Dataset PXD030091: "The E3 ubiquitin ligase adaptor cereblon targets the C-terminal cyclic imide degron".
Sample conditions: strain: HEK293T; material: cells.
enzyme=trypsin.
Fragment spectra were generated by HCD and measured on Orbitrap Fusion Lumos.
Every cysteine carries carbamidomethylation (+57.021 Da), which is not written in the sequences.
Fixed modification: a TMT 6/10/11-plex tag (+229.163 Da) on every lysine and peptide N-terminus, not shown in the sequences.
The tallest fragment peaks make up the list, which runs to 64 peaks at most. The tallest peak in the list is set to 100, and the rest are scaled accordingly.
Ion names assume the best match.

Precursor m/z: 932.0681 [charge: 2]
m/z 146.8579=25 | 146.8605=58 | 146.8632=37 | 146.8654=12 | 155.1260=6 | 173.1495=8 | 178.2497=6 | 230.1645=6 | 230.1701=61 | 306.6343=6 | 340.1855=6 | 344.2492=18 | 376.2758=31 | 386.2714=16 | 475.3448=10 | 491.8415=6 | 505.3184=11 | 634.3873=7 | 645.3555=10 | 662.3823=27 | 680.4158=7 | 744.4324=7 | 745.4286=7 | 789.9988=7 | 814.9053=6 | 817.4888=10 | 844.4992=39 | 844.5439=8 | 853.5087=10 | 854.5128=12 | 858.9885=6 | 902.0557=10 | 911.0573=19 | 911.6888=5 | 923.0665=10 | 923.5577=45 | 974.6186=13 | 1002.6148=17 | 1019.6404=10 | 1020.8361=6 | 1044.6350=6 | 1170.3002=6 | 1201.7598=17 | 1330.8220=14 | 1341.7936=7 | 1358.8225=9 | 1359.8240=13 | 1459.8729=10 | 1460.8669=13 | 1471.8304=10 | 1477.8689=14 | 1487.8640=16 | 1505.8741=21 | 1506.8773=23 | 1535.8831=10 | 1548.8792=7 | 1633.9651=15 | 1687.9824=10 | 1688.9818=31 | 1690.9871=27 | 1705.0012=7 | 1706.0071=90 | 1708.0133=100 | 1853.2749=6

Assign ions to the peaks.
230.1701 [tag ion], 340.1855 [PLE internal], 376.2758 [y1], 386.2714 [b1], 505.3184 [y2], 634.3873 [a3], 645.3555 [b3-NH3], 662.3823 [b3], 744.4324 [b8(2+)], 844.4992 [y5], 923.0665 [precursor-H2O(2+)], 923.5577 [precursor-NH3(2+)], 1002.6148 [b4-NH3], 1019.6404 [b4], 1201.7598 [y6], 1330.8220 [a7], 1341.7936 [b7-NH3], 1358.8225 [b7], 1359.8240 [b7 M+1], 1459.8729 [a8], 1460.8669 [a8 M+1], 1477.8689 [y8], 1487.8640 [b8]

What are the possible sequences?
RFEKPLEEK - near certain

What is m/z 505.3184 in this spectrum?
The peak at m/z 505.3184 is the ion y2, which here means the last 2 residues (EK), charge 1+.

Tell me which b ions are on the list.
b1, b3, b4, b7 and b8.

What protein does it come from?
SERPINE1 mRNA-binding protein 1 (SERBP1, Q8NC51, Homo sapiens), residues 137 to 145; it is shared, with other genes numbering 1.